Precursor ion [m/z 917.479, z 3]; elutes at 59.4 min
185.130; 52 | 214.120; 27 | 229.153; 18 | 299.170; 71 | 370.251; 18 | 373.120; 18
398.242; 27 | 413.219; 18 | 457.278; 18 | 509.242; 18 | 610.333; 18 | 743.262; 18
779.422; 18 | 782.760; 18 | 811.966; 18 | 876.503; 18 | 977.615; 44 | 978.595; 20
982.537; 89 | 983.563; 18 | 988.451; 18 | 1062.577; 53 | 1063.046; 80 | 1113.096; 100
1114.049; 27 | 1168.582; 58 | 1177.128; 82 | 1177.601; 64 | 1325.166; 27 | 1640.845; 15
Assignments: 185.130: b2 | 214.120: internal-NV | 299.170: b3 | 373.120: internal-C(cam)PD | 398.242: b4 | 413.219: internal-ANVQ | 610.333: b6-NH3 | 876.503: y16++ | 977.615: y9 | 982.537: y18++ | 1062.577: y19++ | 1113.096: y20++ | 1168.582: y21-NH3++ | 1177.128: y21++
Leading candidate: IANVQTC(cam)PDESTSTLRPPTILPALR (highly likely)
Elemental formula: C118H200N34O39S
Share of listed intensity explained: 62%

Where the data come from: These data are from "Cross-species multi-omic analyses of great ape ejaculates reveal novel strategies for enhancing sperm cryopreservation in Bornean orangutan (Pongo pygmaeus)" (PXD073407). Species in the dataset: Pan troglodytes and Pongo pygmaeus. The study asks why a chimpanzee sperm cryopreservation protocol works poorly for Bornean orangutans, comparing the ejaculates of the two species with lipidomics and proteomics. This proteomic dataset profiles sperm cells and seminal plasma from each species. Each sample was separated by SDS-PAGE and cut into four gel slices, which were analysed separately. The sample: material: sperm cells. The protease here was trypsin. Spectra were acquired on Orbitrap Fusion.